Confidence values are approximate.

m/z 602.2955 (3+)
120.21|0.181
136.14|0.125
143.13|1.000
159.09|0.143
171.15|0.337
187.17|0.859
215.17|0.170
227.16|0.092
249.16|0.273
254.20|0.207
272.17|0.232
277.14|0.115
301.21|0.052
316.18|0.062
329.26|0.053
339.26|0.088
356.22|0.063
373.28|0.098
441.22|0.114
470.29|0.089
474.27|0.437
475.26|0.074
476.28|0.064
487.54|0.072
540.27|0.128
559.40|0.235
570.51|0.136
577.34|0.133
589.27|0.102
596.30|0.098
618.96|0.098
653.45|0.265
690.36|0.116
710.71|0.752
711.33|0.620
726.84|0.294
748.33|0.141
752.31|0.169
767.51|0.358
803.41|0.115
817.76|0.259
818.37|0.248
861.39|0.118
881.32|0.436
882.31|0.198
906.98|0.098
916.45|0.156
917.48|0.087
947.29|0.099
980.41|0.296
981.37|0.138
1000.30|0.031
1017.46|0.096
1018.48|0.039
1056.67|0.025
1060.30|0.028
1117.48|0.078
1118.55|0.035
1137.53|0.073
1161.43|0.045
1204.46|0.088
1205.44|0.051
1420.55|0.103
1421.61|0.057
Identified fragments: 136.14 Y immonium, 143.13 a2, 171.15 b2, 187.17 y3++, 254.20 b3-H2O, 272.17 b3, 301.21 b6++, 356.22 y3-NH3, 373.28 y3, 441.22 y7++, 474.27 y4, 475.26 y4 isotope, 559.40 y9++, 589.27 y5, 596.30 precursor-H2O+++, 653.45 y11++, 710.71 y12++, 752.31 y6, 767.51 y13++, 817.76 y14++, 881.32 y7, 882.31 y7 isotope, 980.41 y8, 981.37 y8 isotope, 1117.48 y9, 1118.55 y9 isotope, 1204.46 y10, 1205.44 y10 isotope, 1420.55 y12, 1421.61 y12 isotope
Shortlist:
#1 GITIN(+0.98)TSHVEYDTPTR, highly likely, 90%
Modifications: deamidation on N5
Monoisotopic mass: 1803.8639 Da
Precursor mass error: +0.4 ppm
Share of listed intensity explained: 63%
Cleavages seen: 12 of 15
Order not shown by the fragments: G1-I2, P14-R16

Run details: Proteins were cut into peptides with trypsin. Spectra were recorded on Orbitrap Fusion using HCD fragmentation. Expect fragment mass errors of up to 0.5 m/z.